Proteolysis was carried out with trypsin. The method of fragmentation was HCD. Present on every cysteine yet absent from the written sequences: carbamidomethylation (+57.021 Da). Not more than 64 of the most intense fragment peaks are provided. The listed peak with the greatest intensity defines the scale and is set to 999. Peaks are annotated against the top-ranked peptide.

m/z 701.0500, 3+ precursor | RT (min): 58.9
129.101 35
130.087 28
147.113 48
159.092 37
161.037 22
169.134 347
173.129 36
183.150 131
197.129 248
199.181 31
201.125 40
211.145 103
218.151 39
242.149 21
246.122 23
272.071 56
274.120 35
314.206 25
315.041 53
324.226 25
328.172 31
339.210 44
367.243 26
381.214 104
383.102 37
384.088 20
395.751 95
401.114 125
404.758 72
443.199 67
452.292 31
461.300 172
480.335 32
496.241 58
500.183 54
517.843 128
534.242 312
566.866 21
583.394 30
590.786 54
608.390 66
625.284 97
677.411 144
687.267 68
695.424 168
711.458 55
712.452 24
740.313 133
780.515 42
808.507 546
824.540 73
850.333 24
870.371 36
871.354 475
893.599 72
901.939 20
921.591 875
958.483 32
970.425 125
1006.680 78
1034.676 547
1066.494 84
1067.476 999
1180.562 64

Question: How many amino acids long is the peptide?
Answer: The peptide is 18 residues long.

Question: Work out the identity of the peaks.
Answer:
147.113 → y1
218.151 → y2
381.214 → y3
496.241 → y4
625.284 → y5
740.313 → y6
871.354 → y7
970.425 → y8
1067.476 → y9
534.242 → y9²⁺
1180.562 → y10
590.786 → y10²⁺
367.243 → b3
480.335 → b4
608.390 → b5
695.424 → b6
808.507 → b7
404.758 → b7²⁺
921.591 → b8
461.300 → b8²⁺
1034.676 → b9
517.843 → b9²⁺
129.101 → y1-H2O
130.087 → y1-NH3
201.125 → y2-NH3
677.411 → b6-H2O
339.210 → b6-H2O²⁺
395.751 → b7-H2O²⁺
452.292 → b8-H2O²⁺
780.515 → a7
893.599 → a8
1006.680 → a9
169.134 → int(PV-CO)
183.150 → int(PI-CO)
197.129 → int(PV)
211.145 → int(PI)
242.149 → int(LQ)
314.206 → int(SLL)
328.172 → int(PVM)
443.199 → int(PVMD)
687.267 → int(PVMDQ[Deamidated]D)

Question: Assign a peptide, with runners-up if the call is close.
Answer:
#1 RPILQSLLLPVMDQ[Deamidated]DYAK [99%]

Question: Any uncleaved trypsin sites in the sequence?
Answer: None were missed.

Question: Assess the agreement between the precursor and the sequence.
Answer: The theoretical value, m/z 701.0502, yields a relative error of -0.4 ppm.